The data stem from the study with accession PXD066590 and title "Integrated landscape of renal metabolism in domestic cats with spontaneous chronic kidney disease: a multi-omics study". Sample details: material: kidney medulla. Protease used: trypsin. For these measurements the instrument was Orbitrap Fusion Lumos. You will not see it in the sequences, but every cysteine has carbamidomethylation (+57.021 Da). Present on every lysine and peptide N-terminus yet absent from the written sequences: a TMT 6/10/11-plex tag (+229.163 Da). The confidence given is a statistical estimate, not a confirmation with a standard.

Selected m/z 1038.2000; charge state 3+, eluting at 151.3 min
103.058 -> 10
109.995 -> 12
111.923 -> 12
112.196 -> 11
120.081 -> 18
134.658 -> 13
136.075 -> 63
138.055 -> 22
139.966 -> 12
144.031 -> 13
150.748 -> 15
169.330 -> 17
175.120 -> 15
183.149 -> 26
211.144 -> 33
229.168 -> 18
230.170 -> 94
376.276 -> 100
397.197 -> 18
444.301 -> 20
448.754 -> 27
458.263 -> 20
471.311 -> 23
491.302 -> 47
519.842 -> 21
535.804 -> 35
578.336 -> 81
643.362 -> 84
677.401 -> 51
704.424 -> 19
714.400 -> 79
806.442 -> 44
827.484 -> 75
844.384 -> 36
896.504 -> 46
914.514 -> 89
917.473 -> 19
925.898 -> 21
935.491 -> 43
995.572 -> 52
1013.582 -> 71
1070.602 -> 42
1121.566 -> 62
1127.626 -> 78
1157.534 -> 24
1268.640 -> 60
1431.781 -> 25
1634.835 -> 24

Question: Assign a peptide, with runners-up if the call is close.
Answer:
#1 LQGDALSVGGYETNPIFWEEVSDK	99%

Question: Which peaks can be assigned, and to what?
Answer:
  120.08 imm. F
  136.08 imm. Y
  183.15 internal-PI-CO
  211.14 internal-PI
  230.17 cleaved tag
  376.28 y1
  471.31 b2
  491.30 y2
  578.34 y3
  643.36 b4
  677.40 y4
  714.40 b5
  806.44 y5
  827.48 b6
  896.50 b7-H2O
  914.51 b7
  917.47 y6-H2O
  935.49 y6
  995.57 b8-H2O
  1013.58 b8
  1070.60 b9
  1121.57 y7
  1127.63 b10
  1268.64 y8
  1634.84 b14

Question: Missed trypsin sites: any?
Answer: It has none.

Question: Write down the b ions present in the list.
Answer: b2, b4, b5, b6, b7, b8, b9, b10 and b14.

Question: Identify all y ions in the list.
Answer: y1, y2, y3, y4, y5, y6, y7 and y8.